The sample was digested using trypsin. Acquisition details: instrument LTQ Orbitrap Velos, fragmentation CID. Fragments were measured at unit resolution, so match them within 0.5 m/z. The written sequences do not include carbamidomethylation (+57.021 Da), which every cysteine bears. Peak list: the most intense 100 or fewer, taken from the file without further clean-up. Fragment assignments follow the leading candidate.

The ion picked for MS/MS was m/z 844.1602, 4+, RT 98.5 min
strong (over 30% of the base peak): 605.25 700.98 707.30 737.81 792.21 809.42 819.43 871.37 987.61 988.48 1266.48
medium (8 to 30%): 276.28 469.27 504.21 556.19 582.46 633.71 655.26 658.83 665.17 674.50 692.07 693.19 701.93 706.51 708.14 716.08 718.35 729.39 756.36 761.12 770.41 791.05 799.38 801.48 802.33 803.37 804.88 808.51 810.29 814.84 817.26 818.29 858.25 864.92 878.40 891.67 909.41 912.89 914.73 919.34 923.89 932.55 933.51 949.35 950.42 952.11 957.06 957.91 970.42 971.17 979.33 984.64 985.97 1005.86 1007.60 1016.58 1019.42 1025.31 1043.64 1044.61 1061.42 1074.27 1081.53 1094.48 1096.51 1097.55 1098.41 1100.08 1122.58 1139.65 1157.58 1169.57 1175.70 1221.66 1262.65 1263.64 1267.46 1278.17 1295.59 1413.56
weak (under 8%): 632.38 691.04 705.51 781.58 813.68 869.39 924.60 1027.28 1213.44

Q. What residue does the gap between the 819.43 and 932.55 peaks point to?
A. For a gap of 113.12, the match is leucine or isoleucine (L/I), with residue mass 113.08.

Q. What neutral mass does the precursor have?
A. From (m/z − 1.00728) × 4 we get 3372.612 Da.

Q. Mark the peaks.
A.
504.21	y(4)
605.25	y(5)
718.35	y(6)
819.43	y(7)
932.55	y(8)
700.98	y(12)^2
1139.65	y(20)^2
809.42	y(21)^3
949.35	b(8)
1096.51	b(9)
987.61	b(17)^2
691.04	b(18)^3
1100.08	b(19)^2
1221.66	b(21)^2
1278.17	b(22)^2
923.89	b(16)^2 or b(24)^3
1157.58	b(20)^2 or y(10)-H2O
933.51	y(8) iso1
950.42	b(8) iso1

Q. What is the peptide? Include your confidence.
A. LEHDVNIQFPDK(+8)DDGNQPQDQITITGYEK(+8) (almost certain, 99%)

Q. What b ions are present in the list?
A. b8, b9, b17, b18, b19, b21 and b22.

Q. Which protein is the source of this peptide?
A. Vigilin (HDLBP, Q00341), residues 1080 to 1108.

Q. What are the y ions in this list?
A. y4, y5, y6, y7, y8, y12, y20 and y21.